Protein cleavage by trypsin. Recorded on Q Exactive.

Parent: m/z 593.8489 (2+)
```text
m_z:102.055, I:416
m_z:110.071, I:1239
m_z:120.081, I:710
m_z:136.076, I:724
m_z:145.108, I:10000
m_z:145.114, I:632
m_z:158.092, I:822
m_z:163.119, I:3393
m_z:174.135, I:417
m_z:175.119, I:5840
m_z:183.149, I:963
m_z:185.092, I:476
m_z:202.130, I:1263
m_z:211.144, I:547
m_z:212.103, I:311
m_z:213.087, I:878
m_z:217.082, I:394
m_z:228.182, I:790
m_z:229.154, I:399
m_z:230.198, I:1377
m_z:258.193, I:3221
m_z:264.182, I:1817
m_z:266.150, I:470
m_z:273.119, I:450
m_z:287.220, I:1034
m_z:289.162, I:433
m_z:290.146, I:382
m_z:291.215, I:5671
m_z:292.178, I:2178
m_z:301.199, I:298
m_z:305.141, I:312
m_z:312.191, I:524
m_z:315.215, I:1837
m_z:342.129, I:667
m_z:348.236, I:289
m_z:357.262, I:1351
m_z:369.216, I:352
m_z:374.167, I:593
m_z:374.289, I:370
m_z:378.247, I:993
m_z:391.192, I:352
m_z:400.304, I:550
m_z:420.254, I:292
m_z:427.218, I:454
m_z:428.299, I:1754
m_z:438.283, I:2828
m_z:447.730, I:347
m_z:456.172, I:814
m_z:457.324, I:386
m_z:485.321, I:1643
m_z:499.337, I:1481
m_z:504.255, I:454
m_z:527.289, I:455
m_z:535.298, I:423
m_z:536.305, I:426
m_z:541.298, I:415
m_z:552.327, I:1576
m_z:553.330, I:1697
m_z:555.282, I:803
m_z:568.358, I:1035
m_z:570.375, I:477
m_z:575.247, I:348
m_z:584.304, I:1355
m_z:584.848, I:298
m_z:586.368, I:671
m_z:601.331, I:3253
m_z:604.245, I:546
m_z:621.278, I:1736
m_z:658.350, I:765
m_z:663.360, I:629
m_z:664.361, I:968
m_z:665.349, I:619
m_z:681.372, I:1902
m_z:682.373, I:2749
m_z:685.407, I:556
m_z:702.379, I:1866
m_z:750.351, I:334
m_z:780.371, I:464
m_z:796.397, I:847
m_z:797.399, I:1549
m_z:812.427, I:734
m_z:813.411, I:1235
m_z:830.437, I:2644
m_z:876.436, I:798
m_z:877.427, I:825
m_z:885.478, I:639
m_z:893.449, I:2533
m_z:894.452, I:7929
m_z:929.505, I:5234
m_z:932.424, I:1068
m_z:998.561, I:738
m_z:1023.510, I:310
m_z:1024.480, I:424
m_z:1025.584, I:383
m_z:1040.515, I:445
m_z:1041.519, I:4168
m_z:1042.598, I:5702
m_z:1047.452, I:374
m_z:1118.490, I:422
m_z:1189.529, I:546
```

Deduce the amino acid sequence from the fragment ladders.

The 2+ precursor at m/z 593.8489 corresponds to a neutral mass of 1185.683 Da.

y series, read from the C-terminus, beginning at water plus a proton (19.018):
y1 175.119: +156.101 = R
y2 290.146: +115.027 = D
y3 391.192: +101.046 = T
y5 601.331: +210.139 = possibly L/I + P
y6 702.379: +101.048 = T
y7 830.437: +128.058 = Q
y8 929.505: +99.068 = V
Going from the last y ion to the whole peptide (MH+): 257.19 = L/I with the terminal +144.10

Reading the b ions from the N-terminus, with a proton (1.007) as the start:
b1 258.193: +257.186 = L/I with the terminal +144.10
b2 357.262: +99.069 = V
b3 485.321: +128.059 = Q
b4 586.368: +101.047 = T

That gives [+144.1021]-LVQT[gap 210.139]TDR; these steps do not settle the rest. Each L may be isoleucine.

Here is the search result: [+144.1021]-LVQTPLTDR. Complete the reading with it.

PL weighs 210.137, for the gap of 210.139.
Its calculated mass is 1185.684 Da, and the precursor gives 1185.683.

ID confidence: 0.99
Peak identities: intact tag (145.108) | y1 (175.119) | y8 (929.505) | y5 (601.331) | b1 (258.193) | y7 (830.437) | y6 (702.379) | b3 (485.321) | a1 (230.198) | y5-NH3 (584.304) | b2 (357.262) | y7-NH3 (813.411) | b4-H2O (568.358) | y1-NH3 (158.092) | y7-H2O (812.427) | b4 (586.368) | y3-NH3 (374.167) | int. TPL (312.191) | int. PLTD (427.218) | y2-NH3 (273.119) | a3 (457.324) | y2 (290.146) | y3 (391.192) | precursor-H2O^2 (584.848)